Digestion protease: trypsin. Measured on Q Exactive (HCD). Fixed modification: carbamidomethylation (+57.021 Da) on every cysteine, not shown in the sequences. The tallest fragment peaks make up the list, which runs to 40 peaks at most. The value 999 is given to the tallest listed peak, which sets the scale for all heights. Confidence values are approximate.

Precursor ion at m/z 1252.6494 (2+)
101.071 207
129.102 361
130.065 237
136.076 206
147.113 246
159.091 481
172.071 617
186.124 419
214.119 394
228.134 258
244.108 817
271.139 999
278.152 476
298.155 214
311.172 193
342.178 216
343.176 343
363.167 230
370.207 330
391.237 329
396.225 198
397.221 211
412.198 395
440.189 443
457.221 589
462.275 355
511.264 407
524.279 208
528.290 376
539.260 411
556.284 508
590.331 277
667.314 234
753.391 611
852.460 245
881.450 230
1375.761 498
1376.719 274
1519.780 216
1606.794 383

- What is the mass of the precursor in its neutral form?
  It comes to 2503.284 Da, via (m/z − 1.00728) × 2.

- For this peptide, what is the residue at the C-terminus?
  K, lysine.

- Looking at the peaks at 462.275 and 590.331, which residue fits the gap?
  It works out to 128.056, which fits glutamine (Q) (residue mass 128.059).

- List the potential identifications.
  WGVNVQTLSGSPANLQVYQAIMK (prob. 99%)

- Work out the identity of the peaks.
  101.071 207 imm Q
129.102 361 y(1)-H2O
130.065 237 ?
136.076 206 imm Y
147.113 246 y(1)
159.091 481 imm W
172.071 617 ?
186.124 419 internal-VN-CO
214.119 394 internal-VN
228.134 258 internal-VQ
244.108 817 b(2)
271.139 999 internal-GVN
278.152 476 y(2)
298.155 214 ?
311.172 193 ?
342.178 216 internal-NVQ
343.176 343 b(3)
363.167 230 internal-YQA
370.207 330 internal-GVNV
391.237 329 y(3)
396.225 198 internal-PANL
397.221 211 ?
412.198 395 ?
440.189 443 b(4)-NH3
457.221 589 b(4)
462.275 355 y(4)
511.264 407 ?
524.279 208 internal-PANLQ
528.290 376 a(5)
539.260 411 b(5)-NH3
556.284 508 b(5)
590.331 277 y(5)
667.314 234 b(6)-NH3
753.391 611 y(6)
852.460 245 y(7)
881.450 230 b(8)-NH3
1375.761 498 y(12)
1376.719 274 ?
1519.780 216 y(14)
1606.794 383 y(15)